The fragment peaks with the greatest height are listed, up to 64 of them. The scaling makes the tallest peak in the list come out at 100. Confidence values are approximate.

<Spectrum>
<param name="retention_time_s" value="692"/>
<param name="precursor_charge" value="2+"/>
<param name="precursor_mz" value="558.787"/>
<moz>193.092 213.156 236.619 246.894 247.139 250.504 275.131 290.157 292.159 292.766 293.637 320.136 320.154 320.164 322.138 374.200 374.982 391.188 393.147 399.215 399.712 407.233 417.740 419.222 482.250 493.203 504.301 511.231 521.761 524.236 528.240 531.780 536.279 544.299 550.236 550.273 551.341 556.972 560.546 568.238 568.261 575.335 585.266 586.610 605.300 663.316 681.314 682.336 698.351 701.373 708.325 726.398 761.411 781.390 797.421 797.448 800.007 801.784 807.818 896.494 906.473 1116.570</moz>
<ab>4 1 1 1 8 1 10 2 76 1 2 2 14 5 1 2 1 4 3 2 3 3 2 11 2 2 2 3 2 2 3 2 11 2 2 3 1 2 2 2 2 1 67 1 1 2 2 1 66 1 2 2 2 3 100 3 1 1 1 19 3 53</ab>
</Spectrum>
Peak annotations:
391.188,y3
528.240,y4
585.266,y5
698.351,y6
797.421,y7
399.215,y7 2+
896.494,y8
320.164,b2
419.222,b3
726.398,b6
511.231,y4-NH3
568.238,y5-NH3
681.314,y6-NH3
292.159,a2
550.273,precursor-NH3 2+
1116.570,precursor
Peptide candidates:
1. [Carbamidomethyl]-YVVLGHSER (confidence 40%)
2. [Carbamidomethyl]-YVVIGHSER (confidence 40%)
3. other (confidence 20%)
Observed mass: 1115.559 Da

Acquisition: Proteolysis was carried out with trypsin.